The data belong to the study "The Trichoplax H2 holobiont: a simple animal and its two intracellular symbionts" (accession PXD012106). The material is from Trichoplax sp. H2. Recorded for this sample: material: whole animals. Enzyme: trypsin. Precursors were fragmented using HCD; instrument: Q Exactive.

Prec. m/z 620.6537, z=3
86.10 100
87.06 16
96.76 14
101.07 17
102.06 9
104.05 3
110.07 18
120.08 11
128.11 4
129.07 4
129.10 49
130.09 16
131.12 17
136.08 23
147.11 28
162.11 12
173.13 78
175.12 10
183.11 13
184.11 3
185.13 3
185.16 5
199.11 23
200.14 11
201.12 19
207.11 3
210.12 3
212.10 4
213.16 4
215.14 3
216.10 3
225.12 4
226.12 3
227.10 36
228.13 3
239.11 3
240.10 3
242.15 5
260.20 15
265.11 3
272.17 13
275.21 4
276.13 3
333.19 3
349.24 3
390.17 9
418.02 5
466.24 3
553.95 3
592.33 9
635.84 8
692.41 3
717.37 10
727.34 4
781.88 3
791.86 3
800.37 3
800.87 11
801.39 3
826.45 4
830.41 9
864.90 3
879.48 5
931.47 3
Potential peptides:
- SIPEYPNKDQNNSILK [99%]
Mods: none
Precursor error: -1.7 ppm
Backbone bonds with an ion: 8 of 15
Protein: Syntaxin-binding protein 4 (TRIADDRAFT_64242, B3S767)
Residues: 900-915
Measured neutral mass: 1858.939 Da
Order not fixed by the main ion series: S1-I2, P6-N7, D9-I14
Peak identities:
86.10 100 imm L/I
87.06 16 imm N
96.76 14 ?
101.07 17 imm Q
102.06 9 imm E
104.05 3 ?
110.07 18 ?
120.08 11 ?
128.11 4 ?
129.07 4 ?
129.10 49 y1-H2O
130.09 16 y1-NH3
131.12 17 ?
136.08 23 imm Y
147.11 28 y1
162.11 12 ?
173.13 78 a2
175.12 10 ?
183.11 13 b2-H2O
184.11 3 int(PN-CO)
185.13 3 ?
185.16 5 ?
199.11 23 int(PE-CO)
200.14 11 ?
201.12 19 b2
207.11 3 ?
210.12 3 ?
212.10 4 int(PN)
213.16 4 ?
215.14 3 ?
216.10 3 ?
225.12 4 ?
226.12 3 ?
227.10 36 int(PE)
228.13 3 ?
239.11 3 ?
240.10 3 ?
242.15 5 ?
260.20 15 y2
265.11 3 ?
272.17 13 ?
275.21 4 ?
276.13 3 ?
333.19 3 ?
349.24 3 ?
390.17 9 int(PEY)
418.02 5 ?
466.24 3 y8++
553.95 3 y14+++
592.33 9 ?
635.84 8 y11++
692.41 3 ?
717.37 10 y12++
727.34 4 ?
781.88 3 y13++
791.86 3 ?
800.37 3 ?
800.87 11 ?
801.39 3 b7
826.45 4 ?
830.41 9 y14++
864.90 3 ?
879.48 5 ?
931.47 3 y8